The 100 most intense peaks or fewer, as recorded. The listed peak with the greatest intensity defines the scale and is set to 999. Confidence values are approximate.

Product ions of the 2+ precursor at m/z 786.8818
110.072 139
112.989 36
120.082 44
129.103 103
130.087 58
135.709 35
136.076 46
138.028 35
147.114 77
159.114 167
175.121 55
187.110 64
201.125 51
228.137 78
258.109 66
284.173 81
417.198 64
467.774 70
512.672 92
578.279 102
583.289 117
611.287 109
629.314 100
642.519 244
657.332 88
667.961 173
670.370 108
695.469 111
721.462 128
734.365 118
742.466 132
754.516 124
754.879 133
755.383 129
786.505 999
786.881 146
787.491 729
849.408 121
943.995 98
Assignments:
110.072  imm(H)
120.082  imm(F)
129.103  y1-H2O
130.087  y1-NH3
147.114  y1
159.114  a2
187.110  b2
284.173  y2
417.198  b4
578.279  y4
583.289  a6
611.287  b6
629.314  y11++
670.370  y6-CH4SO
734.365  y6
754.879  p-CH4SO++
755.383  p-CH4SO++ isotope
786.881  p++
849.408  y7
Candidate: SVETGHLDGVFM[+15.9949]HK
Confidence: high, 99%
Monoisotopic mass: 1571.7402 Da
Precursor mass error: +5.6 ppm
Intensity explained: 37%
Backbone bonds with an ion: 9 of 13
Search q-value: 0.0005

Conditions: Enzyme: trypsin. MS used: Q Exactive.